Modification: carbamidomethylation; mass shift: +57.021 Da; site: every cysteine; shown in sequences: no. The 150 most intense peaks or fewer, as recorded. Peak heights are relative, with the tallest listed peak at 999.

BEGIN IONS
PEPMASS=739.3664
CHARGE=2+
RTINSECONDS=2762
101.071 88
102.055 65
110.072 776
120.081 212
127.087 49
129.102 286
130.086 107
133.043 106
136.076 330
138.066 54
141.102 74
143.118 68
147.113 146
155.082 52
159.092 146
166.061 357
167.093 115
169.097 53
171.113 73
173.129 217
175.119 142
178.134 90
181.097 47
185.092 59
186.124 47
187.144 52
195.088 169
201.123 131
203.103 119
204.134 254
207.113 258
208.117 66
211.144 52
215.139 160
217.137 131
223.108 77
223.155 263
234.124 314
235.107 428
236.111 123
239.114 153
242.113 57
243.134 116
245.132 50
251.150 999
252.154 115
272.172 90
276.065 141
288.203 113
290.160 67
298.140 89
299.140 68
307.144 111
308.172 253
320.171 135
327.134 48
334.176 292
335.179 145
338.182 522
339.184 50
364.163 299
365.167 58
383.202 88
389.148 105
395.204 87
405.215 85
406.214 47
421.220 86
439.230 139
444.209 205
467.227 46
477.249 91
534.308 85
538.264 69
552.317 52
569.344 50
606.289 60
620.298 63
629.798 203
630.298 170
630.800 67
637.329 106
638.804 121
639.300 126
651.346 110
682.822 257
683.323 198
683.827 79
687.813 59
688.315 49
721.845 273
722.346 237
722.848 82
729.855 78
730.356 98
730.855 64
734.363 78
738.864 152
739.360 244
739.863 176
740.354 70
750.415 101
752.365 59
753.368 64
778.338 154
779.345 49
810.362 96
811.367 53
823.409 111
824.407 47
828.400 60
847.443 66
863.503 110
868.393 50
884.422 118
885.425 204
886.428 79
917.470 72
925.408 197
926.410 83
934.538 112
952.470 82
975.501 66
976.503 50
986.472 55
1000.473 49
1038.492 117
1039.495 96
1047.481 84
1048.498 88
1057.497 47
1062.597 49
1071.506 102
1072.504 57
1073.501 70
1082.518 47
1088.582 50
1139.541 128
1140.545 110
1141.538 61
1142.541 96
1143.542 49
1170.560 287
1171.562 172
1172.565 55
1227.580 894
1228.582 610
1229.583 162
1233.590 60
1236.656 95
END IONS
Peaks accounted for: 251.150 = b2, 1227.580 = y10, 110.072 = imm H, 1228.582 = y10 M+1, 338.182 = y2, 136.076 = imm Y, 1170.560 = y9, 223.155 = a2, 682.822 = y11(2+), 308.172 = b3, 739.360 = p(2+), 683.323 = y11(2+) M+1, 739.863 = p(2+) M+1, 1171.562 = y9 M+1, 1229.583 = y10 M+2, 159.092 = imm W, 175.119 = y1, 320.171 = y2-H2O, 252.154 = b2 M+1, 823.409 = y6, 637.329 = y5, 730.356 = p-H2O(2+), 683.827 = y11(2+) M+2, 1073.501 = y8, 290.160 = b3-H2O, 102.055 = imm E, 730.855 = p-H2O(2+) M+1, 620.298 = y5-NH3, 242.113 = GPS internal, 1172.565 = y9 M+2, 986.472 = y7, 339.184 = y2 M+1, 824.407 = y6 M+1, 467.227 = y3
Possible sequences:
- LHGPSYWGLEYR: 99%
PTMs: none; Matched intensity: 38%; Bond coverage: 10 of 11; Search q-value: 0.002; Measured neutral mass: 1476.718 Da; Stretches of unproven order: G8-L9

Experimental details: Species listed for the study: Homo sapiens and Mus musculus. Conditions of this sample: strain: AsPC-1 (pancreatic cancer cell line); material: exosomes from cell culture supernatant; extract: sequential ultracentrifugation, tryptic digest. Digestion of the proteins employed trypsin. The data were collected using HCD fragmentation.